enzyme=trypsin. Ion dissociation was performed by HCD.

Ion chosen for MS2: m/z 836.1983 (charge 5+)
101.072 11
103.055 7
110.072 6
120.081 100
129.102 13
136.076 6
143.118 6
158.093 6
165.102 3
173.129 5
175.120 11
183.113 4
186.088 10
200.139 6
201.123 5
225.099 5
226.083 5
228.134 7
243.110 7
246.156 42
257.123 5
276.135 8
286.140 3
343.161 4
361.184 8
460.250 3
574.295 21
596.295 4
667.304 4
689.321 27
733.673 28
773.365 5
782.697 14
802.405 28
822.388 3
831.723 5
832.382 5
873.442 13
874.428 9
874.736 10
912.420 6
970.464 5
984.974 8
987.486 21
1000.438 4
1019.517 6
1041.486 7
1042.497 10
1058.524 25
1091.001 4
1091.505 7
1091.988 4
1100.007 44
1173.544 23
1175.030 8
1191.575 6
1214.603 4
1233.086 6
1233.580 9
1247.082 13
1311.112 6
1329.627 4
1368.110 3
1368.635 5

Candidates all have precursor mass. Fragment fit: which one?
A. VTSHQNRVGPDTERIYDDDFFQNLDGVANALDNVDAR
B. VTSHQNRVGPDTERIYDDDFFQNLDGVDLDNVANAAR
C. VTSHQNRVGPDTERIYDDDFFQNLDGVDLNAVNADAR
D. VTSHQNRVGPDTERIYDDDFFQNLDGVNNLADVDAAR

Pick A, VTSHQNRVGPDTERIYDDDFFQNLDGVANALDNVDAR. b and y ions matched: 27 for A, 20 for B, 21 for C and 20 for D.

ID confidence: very strong
Peak labels: 101.072: imm Q, 110.072: imm H, 120.081: imm F, 136.076: imm Y, 158.093: y1-NH3, 173.129: a2, 175.120: y1, 183.113: b2-H2O, 186.088: AN internal, 200.139: NL-CO internal, 201.123: b2, 225.099: SH internal, 228.134: NL internal, 243.110: QN internal, 246.156: y2, 257.123: ANA internal, 276.135: FQ internal, 286.140: LDG internal, 343.161: NLD internal, 361.184: y3, 460.250: y4, 574.295: y5, 596.295: b11(2+), 667.304: b6, 689.321: y6, 733.673: b19(3+), 782.697: b20(3+), 802.405: y7, 831.723: b21(3+), 873.442: y8, 912.420: b23(3+), 970.464: y9-NH3, 984.974: b17(2+), 987.486: y9, 1041.486: y10-NH3, 1042.497: b18(2+), 1058.524: y10, 1091.001: b19-H2O(2+), 1091.505: b19-NH3(2+), 1100.007: b19(2+), 1173.544: b20(2+), 1191.575: b11, 1214.603: y12, 1247.082: b21(2+), 1311.112: b22(2+), 1329.627: y13, 1368.110: b23(2+)